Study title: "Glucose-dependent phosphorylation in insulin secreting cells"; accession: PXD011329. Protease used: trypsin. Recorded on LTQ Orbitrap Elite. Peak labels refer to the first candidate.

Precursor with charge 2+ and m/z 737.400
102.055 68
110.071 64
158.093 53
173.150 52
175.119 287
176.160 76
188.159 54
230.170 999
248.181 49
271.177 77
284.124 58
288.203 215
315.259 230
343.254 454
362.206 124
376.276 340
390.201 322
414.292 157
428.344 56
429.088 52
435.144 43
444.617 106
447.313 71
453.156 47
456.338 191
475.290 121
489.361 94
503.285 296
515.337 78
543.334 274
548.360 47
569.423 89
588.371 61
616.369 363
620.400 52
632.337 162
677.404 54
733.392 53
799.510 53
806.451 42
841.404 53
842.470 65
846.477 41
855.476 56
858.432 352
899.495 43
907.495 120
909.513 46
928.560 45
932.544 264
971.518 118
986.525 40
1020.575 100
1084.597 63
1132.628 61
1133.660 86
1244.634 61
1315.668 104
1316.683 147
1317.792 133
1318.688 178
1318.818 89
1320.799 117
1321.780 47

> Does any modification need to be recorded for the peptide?
Yes; a TMT 6/10/11-plex tag on the N-terminus and carbamidomethylation on C1.

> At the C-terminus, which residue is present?
Arginine, i.e. R.

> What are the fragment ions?
175.12 = y1 +R, 288.20 = y2 +L, 632.34 = y6, 858.43 = y8 +PE, 971.52 = y9 +L, 1084.60 = y10 +L, 390.20 = b1 +[+229.1629]-C[+57.0215], 503.29 = b2 +L, 616.37 = b3 +L, 842.47 = b5 +PE, 158.09 = y1-NH3, 271.18 = y2-NH3, 841.40 = y8-NH3, 362.21 = a1, 475.29 = a2, 588.37 = a3, 284.12 = PEG internal, 102.06 = Imm-E, 230.17 = whole tag

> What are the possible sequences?
[+229.1629]-C[+57.0215]LLPEGASELR
Reliability: 0.99

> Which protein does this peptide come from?
Aminopeptidase B (Rnpep, O09175), residues 69 to 79.

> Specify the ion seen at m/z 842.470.
Ion: b5. m/z: 842.470. Corresponds to the first 5 residues (CLLPE), charge 1+.

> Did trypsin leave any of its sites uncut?
Missed sites: 0.

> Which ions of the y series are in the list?
y1, y2, y6, y8, y9 and y10.